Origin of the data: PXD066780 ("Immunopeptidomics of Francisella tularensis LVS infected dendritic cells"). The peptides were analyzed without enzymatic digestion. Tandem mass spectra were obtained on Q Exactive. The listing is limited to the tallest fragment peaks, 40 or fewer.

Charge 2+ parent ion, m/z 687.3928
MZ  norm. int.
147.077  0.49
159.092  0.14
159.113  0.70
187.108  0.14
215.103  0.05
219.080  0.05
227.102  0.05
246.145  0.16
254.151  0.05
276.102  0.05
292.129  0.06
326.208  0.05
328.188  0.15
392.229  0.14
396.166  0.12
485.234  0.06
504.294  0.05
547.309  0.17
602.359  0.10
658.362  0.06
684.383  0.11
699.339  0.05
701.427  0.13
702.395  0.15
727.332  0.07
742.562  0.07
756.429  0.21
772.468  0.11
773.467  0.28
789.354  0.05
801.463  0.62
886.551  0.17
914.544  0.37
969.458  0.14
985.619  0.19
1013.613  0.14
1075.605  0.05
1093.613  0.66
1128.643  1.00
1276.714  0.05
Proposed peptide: RYIAPTVLVDVQ (prob. 0.99)
Modified residues: none
Elemental formula: C63H104N16O18
Monoisotopic mass: 1372.7715 Da
Error: -0.3 ppm
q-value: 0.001
Measured neutral mass: 1372.771 Da
Matched peaks: b10 1128.64, b7 801.46, y1 147.08, b8 914.54, a7 773.47, a9 985.62, a8 886.55, y2 246.15, LVD internal 328.19, b6 702.40, VD-CO internal 187.11, b7-H2O++ 392.23, b9 1013.61, b6-H2O 684.38, VD internal 215.10, b4 504.29